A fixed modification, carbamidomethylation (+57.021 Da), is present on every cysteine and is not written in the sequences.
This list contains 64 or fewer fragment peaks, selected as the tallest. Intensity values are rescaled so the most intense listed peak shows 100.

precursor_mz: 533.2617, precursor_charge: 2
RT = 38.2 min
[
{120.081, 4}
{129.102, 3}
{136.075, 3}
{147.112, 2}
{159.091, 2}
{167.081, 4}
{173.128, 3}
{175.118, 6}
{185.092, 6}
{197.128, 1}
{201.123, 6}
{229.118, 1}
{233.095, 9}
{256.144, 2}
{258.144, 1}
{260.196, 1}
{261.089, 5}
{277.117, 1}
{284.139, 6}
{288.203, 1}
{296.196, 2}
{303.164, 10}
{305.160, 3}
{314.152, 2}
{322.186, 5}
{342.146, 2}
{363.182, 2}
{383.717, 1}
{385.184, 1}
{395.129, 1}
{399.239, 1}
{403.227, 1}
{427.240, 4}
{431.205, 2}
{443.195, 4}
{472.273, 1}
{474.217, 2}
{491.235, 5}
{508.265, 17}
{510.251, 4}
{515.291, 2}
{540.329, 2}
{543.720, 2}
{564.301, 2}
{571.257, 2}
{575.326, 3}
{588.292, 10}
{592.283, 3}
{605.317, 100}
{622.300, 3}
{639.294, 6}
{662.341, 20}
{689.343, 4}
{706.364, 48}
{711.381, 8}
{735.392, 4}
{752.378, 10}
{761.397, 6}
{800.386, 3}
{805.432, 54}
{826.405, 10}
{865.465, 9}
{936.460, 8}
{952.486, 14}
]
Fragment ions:
- 175.12: y1
- 322.19: y2
- 508.27: y3
- 605.32: y4
- 303.16: y4++
- 706.36: y5
- 805.43: y6
- 261.09: b2
- 305.16: y2-NH3
- 491.24: y3-NH3
- 588.29: y4-NH3
- 689.34: y5-NH3
- 342.15: b3-H2O
- 443.20: b4-H2O
- 233.10: a2
- 173.13: int(VT-CO)
- 201.12: int(VT)
- 256.14: int(PW-CO)
- 284.14: int(PW)
- 385.18: int(TPW)
- 431.21: int(PWF)
- 120.08: immonium F
- 159.09: immonium W
Top hit: EMVTPWFR
Posterior probability: 99%
Mods: none
Calculated monoisotopic mass: 1064.5113 Da
Precursor mass error: -2.3 ppm
Matched intensity: 65%
Measured neutral mass: 1064.509 Da

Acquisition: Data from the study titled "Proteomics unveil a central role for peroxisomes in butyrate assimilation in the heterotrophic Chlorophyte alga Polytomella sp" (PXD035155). The sample under study is from Polytomella sp. SAG 198.80. Sample details: strain: SAG 198.80; material: cells; medium: HBP medium with butyrate (1 gC/L); time: exponential growth phase. Digestion protease: trypsin. What were the spectra measured on? Q Exactive HF.